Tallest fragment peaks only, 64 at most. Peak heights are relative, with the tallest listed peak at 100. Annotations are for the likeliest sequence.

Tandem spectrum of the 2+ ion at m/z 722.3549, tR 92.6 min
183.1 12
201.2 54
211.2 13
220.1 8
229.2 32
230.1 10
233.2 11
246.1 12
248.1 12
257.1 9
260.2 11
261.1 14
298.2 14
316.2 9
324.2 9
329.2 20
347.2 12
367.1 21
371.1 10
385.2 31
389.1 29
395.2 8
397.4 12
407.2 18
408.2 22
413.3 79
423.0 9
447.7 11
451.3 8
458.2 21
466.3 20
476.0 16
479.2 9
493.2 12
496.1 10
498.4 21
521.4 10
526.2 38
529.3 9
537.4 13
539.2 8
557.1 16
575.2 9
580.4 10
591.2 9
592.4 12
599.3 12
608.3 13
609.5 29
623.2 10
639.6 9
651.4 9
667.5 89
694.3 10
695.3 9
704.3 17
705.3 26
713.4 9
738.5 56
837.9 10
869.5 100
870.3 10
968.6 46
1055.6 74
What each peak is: 869.5 -> y7; 667.5 -> y5; 1055.6 -> y9; 738.5 -> y6; 201.2 -> a2; 968.6 -> y8; 229.2 -> b2; 389.1 -> b3; 458.2 -> b4-18; 407.2 -> y3; 476.0 -> b4; 608.3 -> y10^2; 211.2 -> b2-18; 260.2 -> y2; 371.1 -> b3-18; 713.4 -> p-18^2; 575.2 -> b5
Peptide call: DLC[Carbamidomethyl]SVMAPYFLK
Confidence: 0.99
Modifications: carbamidomethylation on C3
Error: +1.0 ppm
Matched intensity: 46%
Cleavages seen: 8 of 11
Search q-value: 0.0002
Measured neutral mass: 1442.695 Da
Residues whose order the peaks leave open: D1-L2, P8-Y9, L11-K12

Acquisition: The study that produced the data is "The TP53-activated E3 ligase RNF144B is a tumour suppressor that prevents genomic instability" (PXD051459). Taxonomy: Mus musculus. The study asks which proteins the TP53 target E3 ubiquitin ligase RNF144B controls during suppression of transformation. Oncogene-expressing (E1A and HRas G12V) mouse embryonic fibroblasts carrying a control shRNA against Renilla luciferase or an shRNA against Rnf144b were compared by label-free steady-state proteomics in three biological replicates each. Recorded for this sample: material: oncogene-expressing (E1A, HRas G12V) mouse embryonic fibroblasts; genotype: Rnf144b knockdown (shRNA); medium: DMEM with 10% FBS. Proteolysis: trypsin. The measurements used Orbitrap Eclipse as the mass spectrometer and HCD for fragmentation. MS2 resolution: low (0.5 m/z tolerance).